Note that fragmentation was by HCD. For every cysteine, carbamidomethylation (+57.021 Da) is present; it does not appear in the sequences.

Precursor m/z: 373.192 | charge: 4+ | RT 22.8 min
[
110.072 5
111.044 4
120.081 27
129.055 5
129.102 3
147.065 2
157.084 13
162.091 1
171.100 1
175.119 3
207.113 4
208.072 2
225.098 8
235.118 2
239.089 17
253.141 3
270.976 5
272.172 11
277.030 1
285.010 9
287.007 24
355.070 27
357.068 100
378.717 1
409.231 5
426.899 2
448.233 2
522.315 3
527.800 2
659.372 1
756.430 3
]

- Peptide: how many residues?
  Peptide length = 12 residues.

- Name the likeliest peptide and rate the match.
  1. FSHSM(ox)KPHLHPR (confidence 99%)

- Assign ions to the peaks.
  175.119  y1
272.172  y2
409.231  y3
522.315  y4
659.372  y5
756.430  y6
378.717  y6++
448.233  y11+++
207.113  a2
110.072  immonium H
120.081  immonium F

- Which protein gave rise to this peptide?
  Lysozyme g-like protein 2 (LYG2, Q86SG7), residues 23 to 34.